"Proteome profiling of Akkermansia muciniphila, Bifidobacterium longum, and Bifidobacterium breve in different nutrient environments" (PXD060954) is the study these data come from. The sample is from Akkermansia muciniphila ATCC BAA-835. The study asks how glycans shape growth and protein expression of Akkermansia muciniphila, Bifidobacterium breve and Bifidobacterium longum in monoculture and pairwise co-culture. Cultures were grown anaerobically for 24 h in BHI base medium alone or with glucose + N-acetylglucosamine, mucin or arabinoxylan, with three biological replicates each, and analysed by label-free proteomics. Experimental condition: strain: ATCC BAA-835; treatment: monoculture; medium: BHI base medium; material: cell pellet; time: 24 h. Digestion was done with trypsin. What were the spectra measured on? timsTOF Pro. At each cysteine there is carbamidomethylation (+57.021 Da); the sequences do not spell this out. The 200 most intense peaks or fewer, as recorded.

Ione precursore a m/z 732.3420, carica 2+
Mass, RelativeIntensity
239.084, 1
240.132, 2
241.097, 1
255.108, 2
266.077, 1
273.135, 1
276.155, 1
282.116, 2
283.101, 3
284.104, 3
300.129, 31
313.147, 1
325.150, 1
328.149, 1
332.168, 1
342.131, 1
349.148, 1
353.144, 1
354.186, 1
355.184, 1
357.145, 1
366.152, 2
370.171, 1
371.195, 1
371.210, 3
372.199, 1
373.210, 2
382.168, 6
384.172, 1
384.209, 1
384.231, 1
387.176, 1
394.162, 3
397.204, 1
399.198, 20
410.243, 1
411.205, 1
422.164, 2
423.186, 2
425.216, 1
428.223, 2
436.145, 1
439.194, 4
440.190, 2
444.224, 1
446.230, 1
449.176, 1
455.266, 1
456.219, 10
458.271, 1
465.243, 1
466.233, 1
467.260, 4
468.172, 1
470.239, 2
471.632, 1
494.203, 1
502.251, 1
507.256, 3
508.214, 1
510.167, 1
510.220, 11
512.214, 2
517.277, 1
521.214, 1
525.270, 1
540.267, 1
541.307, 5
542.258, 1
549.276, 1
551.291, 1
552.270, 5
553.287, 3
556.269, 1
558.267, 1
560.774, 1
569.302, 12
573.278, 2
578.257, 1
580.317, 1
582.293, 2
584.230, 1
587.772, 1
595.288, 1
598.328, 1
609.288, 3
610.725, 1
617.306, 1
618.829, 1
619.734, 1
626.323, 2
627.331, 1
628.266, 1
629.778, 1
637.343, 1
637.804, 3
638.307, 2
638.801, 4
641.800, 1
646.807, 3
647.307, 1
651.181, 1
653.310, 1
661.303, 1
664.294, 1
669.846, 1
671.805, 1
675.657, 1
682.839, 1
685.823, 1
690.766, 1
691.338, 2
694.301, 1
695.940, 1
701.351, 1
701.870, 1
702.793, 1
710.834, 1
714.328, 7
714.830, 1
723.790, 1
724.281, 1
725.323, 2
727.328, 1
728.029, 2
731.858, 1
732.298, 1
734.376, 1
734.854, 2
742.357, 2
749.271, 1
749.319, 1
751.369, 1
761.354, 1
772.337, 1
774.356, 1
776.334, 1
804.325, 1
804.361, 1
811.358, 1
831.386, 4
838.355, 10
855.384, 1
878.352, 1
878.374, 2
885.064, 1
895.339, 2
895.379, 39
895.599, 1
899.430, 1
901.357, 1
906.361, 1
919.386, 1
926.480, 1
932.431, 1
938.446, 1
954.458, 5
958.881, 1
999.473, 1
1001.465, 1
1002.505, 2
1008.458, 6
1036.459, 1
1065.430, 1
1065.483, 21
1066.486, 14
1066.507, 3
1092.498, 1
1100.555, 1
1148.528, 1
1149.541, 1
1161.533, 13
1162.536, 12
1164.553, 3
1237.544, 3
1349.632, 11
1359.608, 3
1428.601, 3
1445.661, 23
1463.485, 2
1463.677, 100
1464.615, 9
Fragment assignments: 276.16 is y2 +EK, 423.19 is y3 +M(ox), 510.22 is y4 +S, 609.29 is y5 +V, 838.36 is y7 +DN, 895.38 is y8 +G, 1008.46 is y9 +I, 1065.48 is y10 +G, 1164.55 is y11 +V, 646.81 is y12^2+ +Q, 1349.63 is y13 +G, 300.13 is b3 +NGQ, 399.20 is b4 +V, 456.22 is b5 +G, 569.30 is b6 +I, 626.32 is b7 +G, 855.38 is b9 +DN, 954.46 is b10 +V, 774.36 is y7-CH4SO, 831.39 is y8-CH4SO, 878.35 is y8-NH3, 1100.56 is y11-CH4SO, 637.80 is y12-H2O^2+, 282.12 is b3-H2O, 283.10 is b3-NH3, 382.17 is b4-NH3, 439.19 is b5-NH3, 551.29 is b6-H2O, 552.27 is b6-NH3, 428.22 is a5, 541.31 is a6, 598.33 is a7, 1463.68 is p, 627.33 is b7 isotope, 638.31 is y12-H2O^2+ isotope, 647.31 is y12^2+ isotope, 1066.49 is y10 isotope
Peptide matches:
1) NGQVGIGDNVSM(ox)EK, probability 99%
Elemental formula: C58H98N18O24S | Bonds covered: 11 of 13 | Source protein: Outer membrane autotransporter barrel domain protein (Amuc_0687, B2UPY9) | Protein positions: 153-166 | Species: Akkermansia muciniphila | Precursor neutral mass: 1462.669 Da | Specificity: one end was not made by the enzyme | Order not shown by the fragments: D8-N9, E13-K14